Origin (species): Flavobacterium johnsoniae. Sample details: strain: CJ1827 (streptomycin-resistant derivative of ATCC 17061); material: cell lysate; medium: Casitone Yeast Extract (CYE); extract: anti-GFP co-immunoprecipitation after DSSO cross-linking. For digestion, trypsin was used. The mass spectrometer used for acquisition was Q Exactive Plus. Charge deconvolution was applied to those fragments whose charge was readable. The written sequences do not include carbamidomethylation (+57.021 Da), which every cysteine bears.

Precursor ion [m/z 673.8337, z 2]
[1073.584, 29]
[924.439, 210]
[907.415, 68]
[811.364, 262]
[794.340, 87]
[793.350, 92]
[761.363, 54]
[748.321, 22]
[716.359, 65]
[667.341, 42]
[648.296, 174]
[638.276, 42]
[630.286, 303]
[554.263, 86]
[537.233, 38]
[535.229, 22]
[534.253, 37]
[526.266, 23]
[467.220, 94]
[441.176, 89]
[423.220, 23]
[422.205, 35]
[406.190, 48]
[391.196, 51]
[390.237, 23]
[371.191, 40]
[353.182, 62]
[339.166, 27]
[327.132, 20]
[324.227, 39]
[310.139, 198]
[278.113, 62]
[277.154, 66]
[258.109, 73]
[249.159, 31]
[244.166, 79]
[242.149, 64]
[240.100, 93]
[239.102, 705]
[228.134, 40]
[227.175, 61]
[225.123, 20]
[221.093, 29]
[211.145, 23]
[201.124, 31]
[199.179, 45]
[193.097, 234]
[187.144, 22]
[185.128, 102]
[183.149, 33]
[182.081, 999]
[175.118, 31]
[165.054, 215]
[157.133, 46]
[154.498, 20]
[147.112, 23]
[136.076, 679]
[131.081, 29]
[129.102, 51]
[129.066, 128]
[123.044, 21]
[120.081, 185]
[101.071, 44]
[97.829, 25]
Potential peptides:
1. EQINYYLIAGY (99%)
Molecular formula: C64H91N13O19
Calculated monoisotopic mass: 1345.6554 Da
Error: -1.9 ppm
Bond coverage: 8 of 10
Precursor neutral mass: 1345.653 Da
Specificity: one end was not made by the enzyme
Order taken from the database: E1-Q2, N4-Y5
Peak labels: 101.071 -> imm Q, 129.066 -> int. AG, 136.076 -> imm Y, 157.133 -> int. IA-CO, 182.081 -> y1, 185.128 -> int. IA, 199.179 -> int. LI-CO, 221.093 -> y2-H2O, 227.175 -> int. LI, 228.134 -> int. IN, 239.102 -> y2, 240.100 -> b2-H2O, 242.149 -> int. QI, 249.159 -> int. YL-CO, 258.109 -> b2, 277.154 -> int. YL, 278.113 -> int. NY, 310.139 -> y3, 327.132 -> int. YY, 353.182 -> b3-H2O, 371.191 -> b3, 390.237 -> int. YLI, 391.196 -> int. INY, 423.220 -> y4, 441.176 -> int. NYY, 467.220 -> b4-H2O, 554.263 -> int. INYY, 630.286 -> b5-H2O, 648.296 -> b5, 793.350 -> b6-H2O, 794.340 -> b6-NH3, 811.364 -> b6, 907.415 -> b7-NH3, 924.439 -> b7